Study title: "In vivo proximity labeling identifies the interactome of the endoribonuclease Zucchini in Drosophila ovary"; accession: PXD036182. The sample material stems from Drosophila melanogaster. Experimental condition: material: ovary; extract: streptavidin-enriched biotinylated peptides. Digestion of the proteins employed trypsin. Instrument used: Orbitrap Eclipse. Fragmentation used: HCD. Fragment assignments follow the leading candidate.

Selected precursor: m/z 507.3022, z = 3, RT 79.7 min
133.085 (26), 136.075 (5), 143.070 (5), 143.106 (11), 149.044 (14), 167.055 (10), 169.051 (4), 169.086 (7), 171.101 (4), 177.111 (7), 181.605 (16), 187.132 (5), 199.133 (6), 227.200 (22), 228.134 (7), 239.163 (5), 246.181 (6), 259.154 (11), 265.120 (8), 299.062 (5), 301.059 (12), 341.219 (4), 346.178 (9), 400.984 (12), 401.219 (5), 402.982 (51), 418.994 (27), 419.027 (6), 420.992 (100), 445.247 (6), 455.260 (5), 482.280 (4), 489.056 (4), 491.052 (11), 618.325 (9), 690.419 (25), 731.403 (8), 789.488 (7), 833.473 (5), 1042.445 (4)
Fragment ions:
- imm Y, 136.075
- b2, 228.134
- y2, 246.181
- b3, 341.219
- b5, 618.325
- y6, 690.419
- b6, 731.403
- y7, 789.488
Candidate sequences: {"VQIYNLVTMLVVK": "90%"}
Formula: C71H122N16O18S
Precursor error: +0.3 ppm
Bond coverage: 6 of 12
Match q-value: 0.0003
Precursor neutral mass: 1518.885 Da
Residues whose order the peaks leave open: V1-Q2, Y4-N5, T8-V11, V12-K13